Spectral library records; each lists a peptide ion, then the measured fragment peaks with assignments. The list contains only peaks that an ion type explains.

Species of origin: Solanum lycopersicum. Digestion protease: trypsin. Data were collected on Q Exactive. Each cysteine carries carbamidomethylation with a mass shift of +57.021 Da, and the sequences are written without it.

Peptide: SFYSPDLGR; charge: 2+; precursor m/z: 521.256
120.08: 36 = Imm-F
136.08: 100 = Imm-Y
158.09: 5 = y1-NH3+
175.12: 30 = y1+
201.12: 13 = int. DL-CO
207.11: 98 = a2+
223.11: 7 = int. YS-CO
229.12: 4 = int. DL
235.11: 23 = b2+
251.10: 4 = int. YS
279.15: 11 = y5++
326.17: 4 = int. PDL
345.22: 44 = y3+
460.25: 4 = y4+
512.25: 5 = precursor-H2O++
557.30: 36 = y5+
644.34: 36 = y6+
807.40: 57 = y7+
Posterior probability: 0.90